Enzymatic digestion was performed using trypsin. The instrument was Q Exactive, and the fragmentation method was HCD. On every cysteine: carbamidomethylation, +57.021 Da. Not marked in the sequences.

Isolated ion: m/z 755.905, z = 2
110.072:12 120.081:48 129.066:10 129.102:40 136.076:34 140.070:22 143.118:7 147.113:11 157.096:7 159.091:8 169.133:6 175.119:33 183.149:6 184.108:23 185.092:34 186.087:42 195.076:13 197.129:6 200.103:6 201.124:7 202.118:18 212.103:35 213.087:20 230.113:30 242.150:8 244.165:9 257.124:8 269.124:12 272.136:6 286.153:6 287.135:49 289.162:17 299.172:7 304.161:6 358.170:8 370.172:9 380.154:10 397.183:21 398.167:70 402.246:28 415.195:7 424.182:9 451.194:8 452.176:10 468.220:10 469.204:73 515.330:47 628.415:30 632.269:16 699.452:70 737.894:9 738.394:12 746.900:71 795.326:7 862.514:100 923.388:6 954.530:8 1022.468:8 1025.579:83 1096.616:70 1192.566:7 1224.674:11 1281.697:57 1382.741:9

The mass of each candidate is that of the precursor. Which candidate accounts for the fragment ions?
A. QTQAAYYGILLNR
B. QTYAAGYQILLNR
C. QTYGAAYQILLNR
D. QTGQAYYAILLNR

D

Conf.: secure, 99%
Fragment ions: 136.076 is imm Y; 175.119 is y1; 186.087 is internal GQ; 200.103 is internal QA; 202.118 is a2; 212.103 is b2-H2O; 213.087 is b2-NH3; 230.113 is b2; 257.124 is internal GQA; 269.124 is b3-H2O; 272.136 is y2-NH3; 287.135 is b3; 289.162 is y2; 358.170 is internal TGQA; 397.183 is b4-H2O; 398.167 is b4-NH3; 402.246 is y3; 415.195 is b4; 468.220 is b5-H2O; 469.204 is b5-NH3; 515.330 is y4; 628.415 is y5; 632.269 is b6-NH3; 699.452 is y6; 746.900 is precursor-H2O++; 795.326 is b7-NH3; 862.514 is y7; 1025.579 is y8; 1096.616 is y9; 1224.674 is y10; 1281.697 is y11; 1382.741 is y12